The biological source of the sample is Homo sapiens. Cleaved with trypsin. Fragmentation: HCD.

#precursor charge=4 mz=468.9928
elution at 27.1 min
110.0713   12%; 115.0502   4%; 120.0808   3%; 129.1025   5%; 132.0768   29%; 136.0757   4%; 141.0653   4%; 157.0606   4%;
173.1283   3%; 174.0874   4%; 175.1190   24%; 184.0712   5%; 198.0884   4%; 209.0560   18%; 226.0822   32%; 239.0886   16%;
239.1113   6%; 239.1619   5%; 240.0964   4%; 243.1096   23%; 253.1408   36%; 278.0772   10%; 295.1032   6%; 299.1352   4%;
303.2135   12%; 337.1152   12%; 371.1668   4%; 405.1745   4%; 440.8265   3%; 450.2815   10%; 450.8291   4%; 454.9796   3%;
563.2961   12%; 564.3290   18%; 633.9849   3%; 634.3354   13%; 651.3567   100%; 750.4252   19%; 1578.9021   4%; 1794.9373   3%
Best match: NQQITHANNTVSNFKR as its M+1 isotope
Confidence in the match: strong
Molecular formula: C78H126N28O26
Explained intensity: 56%
Source protein: Heat shock protein 105 kDa (HSPH1, Q92598)
Residues: 54-69
Protein's organism: Homo sapiens
Peak annotations:
110.0713   12% <imm. H>; 115.0502   4% <?>; 120.0808   3% <imm. F>; 129.1025   5% <?>; 132.0768   29% <?>; 136.0757   4% <?>; 141.0653   4% <?>; 157.0606   4% <?>;
173.1283   3% <?>; 174.0874   4% <?>; 175.1190   24% <y1+>; 184.0712   5% <?>; 198.0884   4% <?>; 209.0560   18% <?>; 226.0822   32% <b2-NH3+>; 239.0886   16% <?>;
239.1113   6% <int. TH>; 239.1619   5% <?>; 240.0964   4% <?>; 243.1096   23% <b2+>; 253.1408   36% <?>; 278.0772   10% <?>; 295.1032   6% <?>; 299.1352   4% <?>;
303.2135   12% <y2+>; 337.1152   12% <?>; 371.1668   4% <b3+>; 405.1745   4% <?>; 440.8265   3% <?>; 450.2815   10% <y3+>; 450.8291   4% <?>; 454.9796   3% <?>;
563.2961   12% <?>; 564.3290   18% <y4+>; 633.9849   3% <?>; 634.3354   13% <y5-NH3+>; 651.3567   100% <y5+>; 750.4252   19% <y6+>; 1578.9021   4% <?>; 1794.9373   3% <?>